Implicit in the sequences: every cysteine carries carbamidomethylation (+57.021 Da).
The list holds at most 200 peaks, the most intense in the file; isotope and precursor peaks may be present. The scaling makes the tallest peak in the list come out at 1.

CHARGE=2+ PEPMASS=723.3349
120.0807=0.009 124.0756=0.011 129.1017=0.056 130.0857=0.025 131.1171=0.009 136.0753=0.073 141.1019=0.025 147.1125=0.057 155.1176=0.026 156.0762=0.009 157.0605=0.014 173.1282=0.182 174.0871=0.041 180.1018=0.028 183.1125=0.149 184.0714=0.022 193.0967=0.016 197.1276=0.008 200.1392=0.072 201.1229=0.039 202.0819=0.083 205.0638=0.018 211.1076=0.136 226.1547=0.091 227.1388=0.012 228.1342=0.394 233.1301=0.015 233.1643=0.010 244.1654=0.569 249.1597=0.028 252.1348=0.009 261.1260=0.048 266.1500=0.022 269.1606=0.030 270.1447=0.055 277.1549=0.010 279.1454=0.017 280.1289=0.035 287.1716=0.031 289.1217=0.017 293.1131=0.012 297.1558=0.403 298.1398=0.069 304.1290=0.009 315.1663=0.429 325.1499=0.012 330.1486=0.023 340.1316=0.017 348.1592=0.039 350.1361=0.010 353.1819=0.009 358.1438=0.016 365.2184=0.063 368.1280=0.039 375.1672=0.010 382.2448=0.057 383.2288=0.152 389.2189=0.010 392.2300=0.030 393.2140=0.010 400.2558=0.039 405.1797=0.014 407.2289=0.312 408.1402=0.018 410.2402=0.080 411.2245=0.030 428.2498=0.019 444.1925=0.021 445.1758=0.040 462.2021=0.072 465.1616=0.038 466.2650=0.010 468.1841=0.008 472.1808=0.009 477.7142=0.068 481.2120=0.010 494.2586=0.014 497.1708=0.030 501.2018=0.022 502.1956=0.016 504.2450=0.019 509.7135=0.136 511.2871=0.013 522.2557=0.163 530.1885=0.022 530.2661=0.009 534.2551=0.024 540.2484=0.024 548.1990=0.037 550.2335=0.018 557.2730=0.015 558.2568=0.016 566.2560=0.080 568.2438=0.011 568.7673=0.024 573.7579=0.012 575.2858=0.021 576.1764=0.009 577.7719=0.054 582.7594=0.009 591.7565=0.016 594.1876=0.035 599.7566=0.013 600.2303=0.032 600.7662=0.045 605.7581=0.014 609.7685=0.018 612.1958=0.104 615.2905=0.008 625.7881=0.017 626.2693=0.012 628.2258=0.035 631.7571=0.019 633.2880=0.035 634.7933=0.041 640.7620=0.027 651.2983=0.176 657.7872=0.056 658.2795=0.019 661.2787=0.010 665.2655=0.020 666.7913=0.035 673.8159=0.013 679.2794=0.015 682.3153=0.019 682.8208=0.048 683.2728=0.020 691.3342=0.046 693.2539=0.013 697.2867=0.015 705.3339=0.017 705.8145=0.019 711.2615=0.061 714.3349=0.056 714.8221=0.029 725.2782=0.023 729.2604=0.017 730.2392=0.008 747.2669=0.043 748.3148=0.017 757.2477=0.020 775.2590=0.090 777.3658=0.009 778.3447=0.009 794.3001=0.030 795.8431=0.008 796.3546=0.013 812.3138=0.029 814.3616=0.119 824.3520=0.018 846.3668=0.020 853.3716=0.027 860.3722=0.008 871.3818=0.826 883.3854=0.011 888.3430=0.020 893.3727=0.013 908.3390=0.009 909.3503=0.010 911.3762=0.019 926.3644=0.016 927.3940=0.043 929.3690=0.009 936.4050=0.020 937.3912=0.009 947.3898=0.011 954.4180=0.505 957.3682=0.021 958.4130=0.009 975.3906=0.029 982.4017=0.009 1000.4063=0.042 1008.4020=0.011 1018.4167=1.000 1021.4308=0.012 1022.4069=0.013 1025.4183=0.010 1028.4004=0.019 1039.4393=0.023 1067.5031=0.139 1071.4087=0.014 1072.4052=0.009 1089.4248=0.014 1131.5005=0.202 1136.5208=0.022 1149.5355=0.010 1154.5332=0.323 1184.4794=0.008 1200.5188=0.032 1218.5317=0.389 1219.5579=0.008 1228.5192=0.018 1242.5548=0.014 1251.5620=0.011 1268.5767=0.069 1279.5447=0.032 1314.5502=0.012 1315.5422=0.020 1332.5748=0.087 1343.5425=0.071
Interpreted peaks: y1 +K at 147.1125; y2 +P at 244.1654; y3 +Y at 407.2289; y4 +D at 522.2557; y5 +E at 651.2983; y6 +Y at 814.3616; y7 +G at 871.3818; y8 +M[Oxidation] at 1018.4167; y8^2 at 509.7135; y9 +I at 1131.5005; y9^2 at 566.2560; y10 +S at 1218.5317; y10^2 at 609.7685; y11 +N at 1332.5748; y11^2 at 666.7913; b2 +IN at 228.1342; b3 +S at 315.1663; b4 +I at 428.2498; b5 +M[Oxidation] at 575.2858; b9 at 1039.4393; y1-18 at 129.1017; y1-17 at 130.0857; y2-18 at 226.1547; y2-17 at 227.1388; y3-18 at 389.2189; y4-18 at 504.2450; y5-18 at 633.2880; y6-18 at 796.3546; y7-18 at 853.3716; y8-64 at 954.4180; y8-18 at 1000.4063; y8-64^2 at 477.7142; y8-17^2 at 501.2018; y9-64 at 1067.5031; y9-64^2 at 534.2551; y10-64 at 1154.5332; y10-18 at 1200.5188; y10-64^2 at 577.7719; y10-18^2 at 600.7662; y11-64 at 1268.5767; y11-17 at 1315.5422; y11-64^2 at 634.7933; y11-18^2 at 657.7872; y11-17^2 at 658.2795; b2-17 at 211.1076; b3-18 at 297.1558; b3-17 at 298.1398; b4-18 at 410.2402; b4-17 at 411.2245; b5-64 at 511.2871; b5-18 at 557.2730; b5-17 at 558.2568; b7-18 at 777.3658; b7-17 at 778.3447; b9-18 at 1021.4308; b9-17 at 1022.4069; a2 at 200.1392; a3 at 287.1716; a4 at 400.2558; precursor-64^2 at 691.3342; precursor-18^2 at 714.3349; precursor-17^2 at 714.8221; SI-28 internal at 173.1282; NS-28 internal at 174.0871; SI-18 internal at 183.1125; NS-18 internal at 184.0714; SI internal at 201.1229; NS internal at 202.0819; M[Oxidation]G internal at 205.0638; IM[Oxidation]-28 internal at 233.1301; IM[Oxidation] internal at 261.1260; YE internal at 293.1131; SIM[Oxidation]-18 internal at 330.1486; SIM[Oxidation] internal at 348.1592; GYE internal at 350.1361; M[Oxidation]GY internal at 368.1280; SIM[Oxidation]G internal at 405.1797; YED internal at 408.1402; NSIM[Oxidation] internal at 462.2021; GYED internal at 465.1616; IM[Oxidation]GY internal at 481.2120; M[Oxidation]GYE internal at 497.1708; immonium Y at 136.0753
Putative peptide: INSIM[Oxidation]GYEDYPK 99%
Modifications: oxidation on M5
Formula: C64H96N14O22S
Theoretical neutral mass: 1444.6544 Da
Mass error: +0.6 ppm
Backbone bonds with an ion: 11 of 11
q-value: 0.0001

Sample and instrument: Biological source: Lathyrus oleraceus. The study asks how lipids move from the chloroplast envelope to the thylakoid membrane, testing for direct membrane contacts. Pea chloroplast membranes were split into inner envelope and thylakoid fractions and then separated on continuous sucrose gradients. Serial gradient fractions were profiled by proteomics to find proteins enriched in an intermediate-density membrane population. Recorded for this sample: material: chloroplast membrane fraction; extract: sucrose gradient membrane fraction, in-gel tryptic digest. The proteins underwent trypsin digestion. Instrument | Orbitrap Eclipse.